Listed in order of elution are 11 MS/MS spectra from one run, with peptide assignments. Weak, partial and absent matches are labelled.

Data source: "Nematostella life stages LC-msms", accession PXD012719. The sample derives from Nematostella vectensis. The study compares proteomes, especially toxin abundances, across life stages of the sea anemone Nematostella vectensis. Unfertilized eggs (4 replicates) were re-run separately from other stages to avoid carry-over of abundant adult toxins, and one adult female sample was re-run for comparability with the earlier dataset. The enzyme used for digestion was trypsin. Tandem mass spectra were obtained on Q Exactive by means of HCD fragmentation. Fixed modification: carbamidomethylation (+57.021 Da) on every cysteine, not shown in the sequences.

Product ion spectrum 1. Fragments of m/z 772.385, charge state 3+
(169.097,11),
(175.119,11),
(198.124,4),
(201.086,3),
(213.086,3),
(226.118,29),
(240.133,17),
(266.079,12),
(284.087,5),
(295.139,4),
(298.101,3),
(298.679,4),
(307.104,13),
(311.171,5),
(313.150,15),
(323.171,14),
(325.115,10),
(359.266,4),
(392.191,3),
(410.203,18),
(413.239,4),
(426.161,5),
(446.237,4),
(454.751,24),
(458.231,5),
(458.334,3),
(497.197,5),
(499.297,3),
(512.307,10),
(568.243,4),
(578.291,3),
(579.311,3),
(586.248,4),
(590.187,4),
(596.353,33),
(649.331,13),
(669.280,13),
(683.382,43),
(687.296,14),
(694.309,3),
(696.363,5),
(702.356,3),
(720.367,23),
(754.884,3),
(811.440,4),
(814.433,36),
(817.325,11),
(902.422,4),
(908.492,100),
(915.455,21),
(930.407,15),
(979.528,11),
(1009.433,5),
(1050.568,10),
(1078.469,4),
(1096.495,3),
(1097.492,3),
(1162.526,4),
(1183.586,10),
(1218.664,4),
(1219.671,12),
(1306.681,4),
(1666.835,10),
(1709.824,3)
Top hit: EGEAGAATPPQSPAAAPQSPPVQR at M+1
Match probability: 0.90
Fragment annotation: 169.097 internal PA | 175.119 y1 | 198.124 internal PQ-28 | 201.086 internal EA | 226.118 internal PQ | 240.133 internal PAA | 295.139 internal PQS-18 | 298.101 b3-18 | 298.679 y5^2 | 311.171 internal PAAA | 313.150 internal PQS | 323.171 internal PPQ | 410.203 internal PPQS | 426.161 b5-18 | 446.237 y8-17^2 | 454.751 y8^2 | 497.197 b6-18 | 499.297 y4 | 568.243 b7-18 | 578.291 internal PPQSPA | 586.248 b7 | 596.353 y5 | 669.280 b8-18 | 683.382 y6 | 687.296 b8 | 811.440 y7 | 814.433 y16^2 | 908.492 y8 | 979.528 y9 | 1050.568 y10 | 1078.469 b12-18 | 1096.495 b12 | 1097.492 b12 isotope | 1218.664 y12 | 1219.671 y12 isotope

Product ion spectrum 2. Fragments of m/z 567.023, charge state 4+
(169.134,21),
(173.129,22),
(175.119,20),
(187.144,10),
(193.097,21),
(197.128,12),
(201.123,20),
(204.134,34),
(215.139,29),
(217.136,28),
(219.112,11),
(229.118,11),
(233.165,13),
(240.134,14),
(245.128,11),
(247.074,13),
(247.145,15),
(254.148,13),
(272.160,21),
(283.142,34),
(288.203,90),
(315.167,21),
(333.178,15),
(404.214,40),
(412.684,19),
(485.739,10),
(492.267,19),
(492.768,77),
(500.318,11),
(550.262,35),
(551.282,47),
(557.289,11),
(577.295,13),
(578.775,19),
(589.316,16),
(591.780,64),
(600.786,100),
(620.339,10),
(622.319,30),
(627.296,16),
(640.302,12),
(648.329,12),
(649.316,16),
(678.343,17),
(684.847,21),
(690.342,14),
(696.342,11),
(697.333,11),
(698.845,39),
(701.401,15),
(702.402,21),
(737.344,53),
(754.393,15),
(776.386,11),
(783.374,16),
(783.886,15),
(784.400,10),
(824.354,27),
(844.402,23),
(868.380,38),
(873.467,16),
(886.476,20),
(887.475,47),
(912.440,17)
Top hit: KEGNAIYHGETPVMDAFAEGK at M+1
Match probability: 0.99
Fragment annotation: 204.134 y2 | 240.134 b2-18 | 315.167 b3 | 333.178 y3 | 404.214 y4 | 485.739 b9^2 | 550.262 b10^2 | 551.282 y5 | 591.780 b11-18^2 | 600.786 b11^2 | 622.319 y6 | 640.302 b12-18^2 | 649.316 b12^2 | 698.845 b13^2 | 737.344 y7 | 776.386 b7 | 868.380 y8

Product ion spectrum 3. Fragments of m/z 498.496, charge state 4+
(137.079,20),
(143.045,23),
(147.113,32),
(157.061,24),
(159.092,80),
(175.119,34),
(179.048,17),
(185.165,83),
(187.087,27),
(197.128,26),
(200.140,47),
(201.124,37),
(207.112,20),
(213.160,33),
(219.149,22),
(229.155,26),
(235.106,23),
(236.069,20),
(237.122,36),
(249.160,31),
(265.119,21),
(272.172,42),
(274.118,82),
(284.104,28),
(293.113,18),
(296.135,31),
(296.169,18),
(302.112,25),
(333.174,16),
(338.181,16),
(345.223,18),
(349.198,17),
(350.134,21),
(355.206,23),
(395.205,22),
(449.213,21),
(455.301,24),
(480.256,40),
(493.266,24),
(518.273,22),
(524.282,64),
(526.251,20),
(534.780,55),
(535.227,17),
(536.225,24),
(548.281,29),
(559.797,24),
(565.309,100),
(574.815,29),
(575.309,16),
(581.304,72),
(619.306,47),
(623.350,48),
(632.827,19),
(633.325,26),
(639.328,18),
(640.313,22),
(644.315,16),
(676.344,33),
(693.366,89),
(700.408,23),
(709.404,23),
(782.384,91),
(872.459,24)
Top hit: SDFVTYELYYKPEHAK at M+1
Match probability: 0.90
Fragment annotation: 147.113 y1 | 200.140 y2-18 | 201.124 y2-17 | 338.181 y3-17 | 350.134 b3 | 355.206 y3 | 518.273 y8^2 | 574.815 y9^2 | 581.304 y5 | 639.328 y10^2 | 709.404 y6 | 872.459 y7

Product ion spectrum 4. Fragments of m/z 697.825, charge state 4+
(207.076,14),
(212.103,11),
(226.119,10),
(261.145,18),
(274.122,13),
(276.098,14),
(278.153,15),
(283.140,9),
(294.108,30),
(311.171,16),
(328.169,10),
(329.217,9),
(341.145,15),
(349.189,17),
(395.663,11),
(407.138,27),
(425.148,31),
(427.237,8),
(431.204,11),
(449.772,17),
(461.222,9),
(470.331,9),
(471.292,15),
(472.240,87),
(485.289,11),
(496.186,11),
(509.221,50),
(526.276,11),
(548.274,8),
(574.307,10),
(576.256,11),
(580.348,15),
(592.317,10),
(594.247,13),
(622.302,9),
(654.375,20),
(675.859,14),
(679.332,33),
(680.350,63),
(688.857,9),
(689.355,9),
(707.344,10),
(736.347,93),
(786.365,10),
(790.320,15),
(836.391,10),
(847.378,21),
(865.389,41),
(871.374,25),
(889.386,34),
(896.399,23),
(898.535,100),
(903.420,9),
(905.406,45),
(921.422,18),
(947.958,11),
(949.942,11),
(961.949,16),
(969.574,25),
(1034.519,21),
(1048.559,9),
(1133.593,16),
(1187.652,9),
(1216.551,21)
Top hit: ICYEHSVPMVPHGSGTGLEGGICAMK at M+1
Match probability: 0.90
Fragment annotation: 274.122 b2 | 278.153 y2 | 328.169 internal VPM | 349.189 y3 | 395.663 b6^2 | 427.237 internal VPMV | 509.221 y4 | 622.302 y5 | 679.332 y6 | 736.347 y7 | 786.365 y16^2 | 790.320 b6 | 847.378 y8-18 | 865.389 y8 | 871.374 b7-18 | 889.386 b7 | 896.399 b17-18^2 | 905.406 b17^2 | 949.942 y19^2 | 961.949 b18^2 | 1216.551 b10

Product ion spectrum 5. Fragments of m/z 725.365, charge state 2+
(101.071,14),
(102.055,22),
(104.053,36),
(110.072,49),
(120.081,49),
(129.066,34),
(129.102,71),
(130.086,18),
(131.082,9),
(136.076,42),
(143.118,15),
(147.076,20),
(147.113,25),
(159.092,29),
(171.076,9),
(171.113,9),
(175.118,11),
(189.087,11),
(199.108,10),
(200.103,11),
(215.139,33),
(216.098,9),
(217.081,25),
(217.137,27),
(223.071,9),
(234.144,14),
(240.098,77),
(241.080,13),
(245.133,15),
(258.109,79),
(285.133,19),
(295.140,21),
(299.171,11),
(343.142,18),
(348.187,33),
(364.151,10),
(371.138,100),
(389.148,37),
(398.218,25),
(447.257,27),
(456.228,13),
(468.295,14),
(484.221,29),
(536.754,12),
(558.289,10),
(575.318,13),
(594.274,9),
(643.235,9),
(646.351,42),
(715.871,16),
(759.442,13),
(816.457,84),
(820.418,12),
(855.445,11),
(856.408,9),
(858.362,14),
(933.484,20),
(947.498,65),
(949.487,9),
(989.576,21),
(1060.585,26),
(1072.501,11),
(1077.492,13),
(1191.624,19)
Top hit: EQMLMGLAQVNSK at M+1
Match probability: 0.99
Fragment annotation: 101.071 Imm-Q | 102.055 a1 | 104.053 Imm-M | 129.102 y1-18 | 130.086 y1-17 | 143.118 internal GL-28 | 147.113 y1 | 171.113 internal GL | 200.103 internal AQ | 217.137 internal ML-28 | 234.144 y2 | 240.098 b2-18 | 241.080 b2-17 | 245.133 internal ML | 258.109 b2 | 299.171 internal AQV | 348.187 y3 | 371.138 b3-18 | 389.148 b3 | 447.257 y4 | 484.221 b4-18 | 558.289 y5-17 | 575.318 y5 | 646.351 y6 | 759.442 y7 | 816.457 y8 | 856.408 b8-18 | 947.498 y9 | 1060.585 y10 | 1191.624 y11

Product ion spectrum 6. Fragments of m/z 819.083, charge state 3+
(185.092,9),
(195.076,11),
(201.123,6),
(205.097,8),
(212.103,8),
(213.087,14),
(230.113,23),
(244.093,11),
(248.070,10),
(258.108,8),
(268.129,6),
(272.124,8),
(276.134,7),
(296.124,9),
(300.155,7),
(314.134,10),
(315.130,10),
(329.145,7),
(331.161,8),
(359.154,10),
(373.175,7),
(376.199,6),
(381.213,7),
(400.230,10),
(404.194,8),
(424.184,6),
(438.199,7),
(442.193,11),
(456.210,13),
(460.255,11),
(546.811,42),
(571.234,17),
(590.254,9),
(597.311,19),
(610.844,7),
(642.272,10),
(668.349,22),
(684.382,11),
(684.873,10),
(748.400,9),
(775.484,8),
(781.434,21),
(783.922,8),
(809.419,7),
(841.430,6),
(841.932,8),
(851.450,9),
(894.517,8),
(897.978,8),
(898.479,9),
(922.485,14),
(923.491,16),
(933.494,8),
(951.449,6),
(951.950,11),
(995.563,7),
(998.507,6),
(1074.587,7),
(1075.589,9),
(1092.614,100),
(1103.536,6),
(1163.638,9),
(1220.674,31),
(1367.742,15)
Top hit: ETTQEALDAGAFGAPTIIAHANGAK at M+1
Match probability: 0.99
Fragment annotation: 201.123 y2-17 | 205.097 internal FG | 212.103 internal TQ-18 | 213.087 b2-18 | 230.113 internal TQ | 244.093 internal DAG | 258.108 internal QE | 276.134 internal GAF | 300.155 internal ALD | 314.134 b3-18 | 315.130 internal DAGA | 329.145 internal QEA | 331.161 internal TTQ | 359.154 internal TQE | 442.193 b4-18 | 460.255 y5 | 546.811 y11^2 | 571.234 b5-18 | 597.311 y6 | 610.844 y13^2 | 642.272 b6-18 | 668.349 y7 | 684.382 y14^2 | 748.400 y16^2 | 781.434 y8 | 783.922 y17^2 | 841.430 y18^2 | 841.932 y18^2 isotope | 894.517 y9 | 897.978 y19^2 | 898.479 y19^2 isotope | 933.494 y20^2 | 995.563 y10 | 1075.589 y11-17 | 1092.614 y11 | 1163.638 y12 | 1220.674 y13 | 1367.742 y14

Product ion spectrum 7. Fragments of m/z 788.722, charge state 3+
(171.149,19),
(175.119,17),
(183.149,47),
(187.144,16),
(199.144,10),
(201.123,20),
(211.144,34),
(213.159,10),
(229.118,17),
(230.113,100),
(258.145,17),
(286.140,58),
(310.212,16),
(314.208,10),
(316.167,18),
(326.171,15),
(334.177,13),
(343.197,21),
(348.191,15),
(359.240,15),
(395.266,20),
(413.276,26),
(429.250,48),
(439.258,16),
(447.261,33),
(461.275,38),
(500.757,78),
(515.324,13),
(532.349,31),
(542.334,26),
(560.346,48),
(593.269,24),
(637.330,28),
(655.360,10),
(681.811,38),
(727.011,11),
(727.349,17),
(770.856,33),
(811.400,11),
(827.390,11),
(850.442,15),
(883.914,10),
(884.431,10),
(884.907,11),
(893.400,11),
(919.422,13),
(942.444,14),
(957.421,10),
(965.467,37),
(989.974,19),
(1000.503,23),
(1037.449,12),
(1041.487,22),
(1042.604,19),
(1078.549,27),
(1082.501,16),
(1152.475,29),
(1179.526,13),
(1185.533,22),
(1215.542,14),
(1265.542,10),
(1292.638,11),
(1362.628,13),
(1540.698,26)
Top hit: VEQRPSNMQDVIDNVYDLAR at M+2
Match probability: 0.99
Fragment annotation: 175.119 y1 | 201.123 a2 | 229.118 b2 | 359.240 y3 | 593.269 b10^2 | 637.330 y5 | 811.400 b7 | 850.442 y7 | 942.444 b8 | 965.467 y8 | 1078.549 y9 | 1185.533 b10 | 1292.638 y11

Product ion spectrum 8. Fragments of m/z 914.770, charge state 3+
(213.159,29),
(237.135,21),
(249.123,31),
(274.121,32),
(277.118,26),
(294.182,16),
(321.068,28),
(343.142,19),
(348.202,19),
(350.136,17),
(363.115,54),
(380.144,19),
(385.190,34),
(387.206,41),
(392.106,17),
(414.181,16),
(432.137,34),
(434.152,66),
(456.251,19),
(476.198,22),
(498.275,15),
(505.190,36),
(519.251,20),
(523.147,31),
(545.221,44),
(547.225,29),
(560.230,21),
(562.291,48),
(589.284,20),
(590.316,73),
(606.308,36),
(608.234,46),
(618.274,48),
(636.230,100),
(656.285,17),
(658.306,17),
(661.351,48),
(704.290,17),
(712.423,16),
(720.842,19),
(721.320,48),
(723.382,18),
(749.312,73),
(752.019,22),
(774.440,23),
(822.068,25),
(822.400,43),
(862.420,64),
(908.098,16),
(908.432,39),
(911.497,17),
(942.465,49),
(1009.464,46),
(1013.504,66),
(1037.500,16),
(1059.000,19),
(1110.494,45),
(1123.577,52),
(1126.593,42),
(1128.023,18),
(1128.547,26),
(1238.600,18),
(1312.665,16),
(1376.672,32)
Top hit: EFPIHVSFDIDAMDPDHLAPSTGTK at M+2
Match probability: 0.90
Fragment annotation: 249.123 a2 | 277.118 b2 | 348.202 internal PIH | 350.136 internal SFD | 456.251 y9^2 | 562.291 y11^2 | 590.316 y6 | 606.308 b5-18 | 661.351 y7 | 720.842 y14^2 | 723.382 b6 | 774.440 y8 | 822.068 y23^3 | 822.400 y23^3 isotope | 908.098 p-18^3 | 908.432 p-17^3 | 911.497 y9 | 1009.464 y19^2 | 1059.000 y20^2 | 1123.577 y11 | 1238.600 y12

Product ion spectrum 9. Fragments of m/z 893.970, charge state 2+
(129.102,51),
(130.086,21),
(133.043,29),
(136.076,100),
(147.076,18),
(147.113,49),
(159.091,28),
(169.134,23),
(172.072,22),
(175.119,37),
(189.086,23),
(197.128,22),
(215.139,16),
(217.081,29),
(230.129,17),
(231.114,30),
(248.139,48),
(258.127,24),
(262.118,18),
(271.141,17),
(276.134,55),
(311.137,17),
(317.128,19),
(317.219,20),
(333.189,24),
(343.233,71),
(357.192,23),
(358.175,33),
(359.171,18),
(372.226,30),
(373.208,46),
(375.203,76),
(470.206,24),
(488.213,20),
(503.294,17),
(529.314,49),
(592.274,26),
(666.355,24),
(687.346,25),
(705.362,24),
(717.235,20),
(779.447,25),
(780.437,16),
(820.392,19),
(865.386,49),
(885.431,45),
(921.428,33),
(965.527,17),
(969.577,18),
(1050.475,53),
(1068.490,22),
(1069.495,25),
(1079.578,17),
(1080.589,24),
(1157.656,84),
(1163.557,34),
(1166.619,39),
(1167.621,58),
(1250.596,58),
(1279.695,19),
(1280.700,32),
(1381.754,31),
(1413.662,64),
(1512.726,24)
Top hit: EAGFTLSNSVLYAVSAR at M+2
Match probability: 0.99
Fragment annotation: 136.076 Imm-Y | 175.119 y1 | 333.189 y3 | 488.213 b5-18 | 503.294 y5 | 666.355 y6 | 779.447 y7 | 820.392 b8 | 965.527 y9 | 1079.578 y10 | 1080.589 y10 isotope | 1166.619 y11 | 1167.621 y11 isotope | 1279.695 y12 | 1280.700 y12 isotope

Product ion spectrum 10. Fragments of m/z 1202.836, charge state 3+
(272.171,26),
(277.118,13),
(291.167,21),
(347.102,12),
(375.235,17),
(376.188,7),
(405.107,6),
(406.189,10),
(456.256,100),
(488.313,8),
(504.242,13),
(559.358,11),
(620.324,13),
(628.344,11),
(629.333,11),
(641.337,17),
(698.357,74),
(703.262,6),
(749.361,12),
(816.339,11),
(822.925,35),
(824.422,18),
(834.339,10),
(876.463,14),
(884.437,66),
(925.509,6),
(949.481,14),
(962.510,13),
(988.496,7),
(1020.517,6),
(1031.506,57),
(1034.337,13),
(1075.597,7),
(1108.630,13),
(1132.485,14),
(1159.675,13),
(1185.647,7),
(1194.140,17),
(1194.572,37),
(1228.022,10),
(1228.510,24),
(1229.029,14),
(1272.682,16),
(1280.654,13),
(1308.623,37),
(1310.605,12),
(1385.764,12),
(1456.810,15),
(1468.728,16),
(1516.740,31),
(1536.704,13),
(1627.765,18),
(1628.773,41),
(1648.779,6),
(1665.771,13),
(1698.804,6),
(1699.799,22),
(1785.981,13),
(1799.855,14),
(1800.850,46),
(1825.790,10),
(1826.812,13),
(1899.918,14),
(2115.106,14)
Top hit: LTCGECIQTSPECGWCEDLNYFWGGQPSPR at M+2
Match probability: 0.75
Could also be: LTCGECIQ[+0.9840]TSPECGWCEDLNYFWGGQPSPR at M+1 0.15
Either deamidation, or the instrument picked a heavier isotope.
Fragment annotation under the best match: 272.171 y2 | 347.102 internal CGE | 405.107 internal CED | 456.256 y4 | 641.337 y6 | 698.357 y7 | 703.262 b6-18 | 816.339 b7-18 | 834.339 b7 | 884.437 y8 | 1031.506 y9 | 1132.485 b10-18 | 1194.572 y10 | 1228.022 y20^2 | 1308.623 y11 | 1536.704 y13 | 1665.771 y14 | 1825.790 y15

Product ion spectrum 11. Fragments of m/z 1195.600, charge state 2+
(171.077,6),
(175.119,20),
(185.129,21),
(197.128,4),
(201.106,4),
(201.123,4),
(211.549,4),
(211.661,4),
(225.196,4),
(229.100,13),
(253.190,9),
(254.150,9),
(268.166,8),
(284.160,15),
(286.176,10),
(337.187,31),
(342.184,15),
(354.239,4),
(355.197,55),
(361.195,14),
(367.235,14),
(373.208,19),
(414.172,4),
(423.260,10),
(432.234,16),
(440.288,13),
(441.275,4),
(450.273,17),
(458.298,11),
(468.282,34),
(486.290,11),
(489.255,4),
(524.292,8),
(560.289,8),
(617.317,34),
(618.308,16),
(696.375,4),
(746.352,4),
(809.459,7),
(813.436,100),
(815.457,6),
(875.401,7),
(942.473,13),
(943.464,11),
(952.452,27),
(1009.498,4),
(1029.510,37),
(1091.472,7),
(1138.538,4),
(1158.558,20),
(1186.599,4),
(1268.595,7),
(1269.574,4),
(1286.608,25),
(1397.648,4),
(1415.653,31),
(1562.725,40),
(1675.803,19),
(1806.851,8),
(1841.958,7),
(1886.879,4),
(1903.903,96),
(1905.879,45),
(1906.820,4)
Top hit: ALTSLPMLFEQESEPVGQAWR at M+1
Match probability: 0.99
Fragment annotation: 175.119 y1 | 185.129 b2 | 197.128 internal PV | 201.106 internal PM-28 | 201.123 internal SL | 229.100 internal PM | 254.150 internal PVG | 268.166 b3-18 | 286.176 b3 | 342.184 internal LPM | 355.197 b4-18 | 361.195 y2 | 373.208 b4 | 432.234 y3 | 458.298 a5 | 468.282 b5-18 | 486.290 b5 | 489.255 internal PMLF | 560.289 y4 | 617.317 y5 | 696.375 b7-18 | 746.352 internal PMLFEQ | 809.459 b8-18 | 813.436 y7 | 942.473 y8 | 952.452 y16^2 | 1029.510 y9 | 1158.558 y10 | 1186.599 p-17^2 | 1268.595 y11-18 | 1269.574 y11-17 | 1286.608 y11 | 1397.648 y12-18 | 1415.653 y12 | 1562.725 y13 | 1675.803 y14 | 1806.851 y15 | 1886.879 y16-17 | 1903.903 y16